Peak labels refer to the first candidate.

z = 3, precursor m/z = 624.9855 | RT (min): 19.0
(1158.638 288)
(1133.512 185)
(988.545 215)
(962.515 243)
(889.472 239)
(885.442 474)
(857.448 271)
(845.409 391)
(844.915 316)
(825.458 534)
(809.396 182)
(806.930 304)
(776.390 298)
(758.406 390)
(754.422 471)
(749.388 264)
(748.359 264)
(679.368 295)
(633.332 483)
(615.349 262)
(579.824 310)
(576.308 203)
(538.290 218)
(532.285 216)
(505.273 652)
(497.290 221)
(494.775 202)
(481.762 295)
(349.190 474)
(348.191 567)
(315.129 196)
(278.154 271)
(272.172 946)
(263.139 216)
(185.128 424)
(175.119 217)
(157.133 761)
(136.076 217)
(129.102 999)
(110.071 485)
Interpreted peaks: 157.133 is a2 | 505.273 is y5 | 633.332 is y6 | 185.128 is b2 | 845.409 is y16^2 13C | 844.915 is y16^2 | 748.359 is y7 | 175.119 is y1 | 315.129 is internal ANE | 1133.512 is y11 | 809.396 is y15^2
Likeliest peptide: ALANEIKEAANN(+0.98)QGSSVR
Probability: 85%
Modifications: deamidation on N12; Calculated monoisotopic mass: 1871.9337 Da; Explained intensity: 28%; Cleavages seen: 7 of 17; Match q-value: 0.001; Protein: Small ribosomal subunit protein uS7 (rpsG, B2UMU3); Residues: 120-137; Measured neutral mass: 1871.935 Da; Residues the ladder does not order: A1-L2, N4-K7, E8-N11, G14-V17

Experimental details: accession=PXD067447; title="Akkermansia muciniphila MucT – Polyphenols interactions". The material is from Akkermansia muciniphila ATCC BAA-835. Digestion was done with trypsin. The measurements used Orbitrap Exploris 480 as the mass spectrometer and HCD for fragmentation.